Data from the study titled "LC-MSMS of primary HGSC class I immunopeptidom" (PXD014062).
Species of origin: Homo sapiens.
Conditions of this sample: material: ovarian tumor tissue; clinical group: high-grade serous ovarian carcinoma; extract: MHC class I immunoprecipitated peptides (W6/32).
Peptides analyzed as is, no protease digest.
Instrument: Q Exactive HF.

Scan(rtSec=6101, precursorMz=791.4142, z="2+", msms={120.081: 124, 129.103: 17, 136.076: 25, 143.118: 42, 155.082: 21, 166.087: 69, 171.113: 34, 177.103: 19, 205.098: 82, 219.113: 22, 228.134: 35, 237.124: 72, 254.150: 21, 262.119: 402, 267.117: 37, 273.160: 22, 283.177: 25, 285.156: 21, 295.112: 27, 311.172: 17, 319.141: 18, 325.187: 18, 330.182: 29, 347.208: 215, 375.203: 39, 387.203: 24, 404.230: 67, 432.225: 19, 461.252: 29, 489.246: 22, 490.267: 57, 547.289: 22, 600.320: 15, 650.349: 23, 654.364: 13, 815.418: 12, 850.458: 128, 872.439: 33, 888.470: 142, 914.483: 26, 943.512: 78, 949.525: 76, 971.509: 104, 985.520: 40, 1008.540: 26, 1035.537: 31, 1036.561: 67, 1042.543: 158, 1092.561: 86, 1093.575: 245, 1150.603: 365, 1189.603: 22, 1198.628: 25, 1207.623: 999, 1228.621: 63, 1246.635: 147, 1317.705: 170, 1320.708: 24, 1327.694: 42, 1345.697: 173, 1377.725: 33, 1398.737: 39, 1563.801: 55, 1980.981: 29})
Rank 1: FGGLGGGSVRFGPGVAF (firm)
Elemental formula: C74H108N20O19 | Precursor mass error: +2.5 ppm | From protein: Keratin, type I cytoskeletal 19 (KRT19, P08727) | Position in protein: 15-31 | Neutral mass: 1580.814 Da
Fragment assignments: imm(F) 120.08, GL-CO internal 143.12, GP internal 155.08, y1 166.09, GL internal 171.11, a2 177.10, b2 205.10, y2-H2O 219.11, GGL internal 228.13, y2 237.12, PGV internal 254.15, b3 262.12, GGLG internal 285.16, GPGV internal 311.17, PGVA internal 325.19, a4 347.21, b4 375.20, a5 404.23, b5 432.23, a6 461.25, b6 489.25, y5 490.27, y6 547.29, y8 850.46, b10 888.47, y9 949.53, b11 1035.54, y10 1036.56, b12 1092.56, y11 1093.58, y12 1150.60, b13 1189.60, y13 1207.62, b14-H2O 1228.62, b14 1246.64, a15 1317.71, y14 1320.71, b15-H2O 1327.69, b15 1345.70, y15 1377.73, b16-H2O 1398.74